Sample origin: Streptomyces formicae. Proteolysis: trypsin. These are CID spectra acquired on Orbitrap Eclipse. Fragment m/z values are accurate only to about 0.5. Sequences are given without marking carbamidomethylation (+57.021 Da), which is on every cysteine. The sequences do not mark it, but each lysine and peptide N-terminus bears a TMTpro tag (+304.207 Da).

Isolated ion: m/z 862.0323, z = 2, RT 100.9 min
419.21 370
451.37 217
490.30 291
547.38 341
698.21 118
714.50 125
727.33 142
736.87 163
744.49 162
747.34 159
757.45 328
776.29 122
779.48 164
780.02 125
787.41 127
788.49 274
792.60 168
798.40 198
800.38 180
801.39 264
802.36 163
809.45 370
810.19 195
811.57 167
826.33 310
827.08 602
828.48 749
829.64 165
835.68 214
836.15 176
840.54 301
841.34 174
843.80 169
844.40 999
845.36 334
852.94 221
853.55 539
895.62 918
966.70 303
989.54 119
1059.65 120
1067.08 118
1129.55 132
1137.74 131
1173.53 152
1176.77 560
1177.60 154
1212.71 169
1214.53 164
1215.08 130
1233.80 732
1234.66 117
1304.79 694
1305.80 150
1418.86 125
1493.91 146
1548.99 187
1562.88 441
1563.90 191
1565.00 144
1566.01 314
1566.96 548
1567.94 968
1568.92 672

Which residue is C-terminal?
Arginine, written R.

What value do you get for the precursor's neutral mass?
Multiplying (m/z − 1.00728) by 2 gives a neutral mass of 1722.050 Da.

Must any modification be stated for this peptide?
The answer is no.

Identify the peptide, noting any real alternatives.
NAGPLAPVIQGLLR
Certainty: 0.99

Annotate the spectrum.
y8 at 895.62 | b6 at 828.48 | y12 at 1233.80 | y13 at 1304.79 | y11 at 1176.77 | b1 at 419.21 | b3 at 547.38 | b5 at 757.45 | y9 at 966.70 | b2 at 490.30 | precursor-H2O²⁺ at 852.94 | y7 at 798.40 | b13 at 1548.99 | b6-NH3 at 811.57 | b6 isotope at 829.64 | y11 isotope at 1177.60 | b9 at 1137.74 | b12-NH3 at 1418.86 | y12 isotope at 1234.66

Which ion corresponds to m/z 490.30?
The ion b2 accounts for m/z 490.30: the first 2 residues (NA), charge 1+.

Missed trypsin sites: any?
No missed cleavages.

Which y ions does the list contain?
y7, y8, y9, y11, y12 and y13.

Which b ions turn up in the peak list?
b1, b2, b3, b5, b6, b9 and b13.